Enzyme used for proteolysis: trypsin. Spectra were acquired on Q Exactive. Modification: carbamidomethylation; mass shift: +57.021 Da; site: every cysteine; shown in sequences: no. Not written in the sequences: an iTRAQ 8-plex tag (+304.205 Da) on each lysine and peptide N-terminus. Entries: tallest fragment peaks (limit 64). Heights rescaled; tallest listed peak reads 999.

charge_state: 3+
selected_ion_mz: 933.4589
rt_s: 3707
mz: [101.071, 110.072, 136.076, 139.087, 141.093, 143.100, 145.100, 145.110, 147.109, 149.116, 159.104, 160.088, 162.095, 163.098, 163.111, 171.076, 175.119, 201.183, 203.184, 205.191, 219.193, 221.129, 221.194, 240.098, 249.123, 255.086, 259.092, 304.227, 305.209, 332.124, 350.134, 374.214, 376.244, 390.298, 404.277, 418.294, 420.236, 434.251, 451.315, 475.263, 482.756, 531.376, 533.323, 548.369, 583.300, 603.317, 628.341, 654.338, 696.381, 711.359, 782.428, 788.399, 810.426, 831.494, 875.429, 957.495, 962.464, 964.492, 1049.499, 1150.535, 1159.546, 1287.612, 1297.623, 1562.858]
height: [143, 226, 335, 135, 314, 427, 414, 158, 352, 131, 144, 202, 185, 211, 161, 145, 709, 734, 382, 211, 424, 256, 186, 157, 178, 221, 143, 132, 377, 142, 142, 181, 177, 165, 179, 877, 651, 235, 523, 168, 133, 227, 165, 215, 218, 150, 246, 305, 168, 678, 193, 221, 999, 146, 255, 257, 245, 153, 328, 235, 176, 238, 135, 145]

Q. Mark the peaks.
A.
b5+	810.426
y1+	175.119
b4+	711.359
b1+	420.236
intact tag	305.209
imm Y	136.076
y10+	1049.499
b3+	654.338
b6+	957.495
y8+	875.429
y9+	962.464
b10+	1287.612
y11+	1150.535
y7+	788.399
b2+	583.300
a5+	782.428
y3+	374.214
b8+	1159.546
y4+	475.263
y5+	603.317
imm Q	101.071
FSD internal	350.134
FSD-H2O internal	332.124
y12+	1297.623

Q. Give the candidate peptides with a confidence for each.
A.
1) DYAGVFSDAGLTFTSSSGQQTAQR: 0.99

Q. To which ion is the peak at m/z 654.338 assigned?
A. m/z 654.338 is b3+: the first 3 residues (DYA), charge 1+.

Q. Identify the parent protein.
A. Complement C3 (C3, P01024), residues 634 to 657.

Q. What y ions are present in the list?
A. y1, y3, y4, y5, y7, y8, y9, y10, y11 and y12.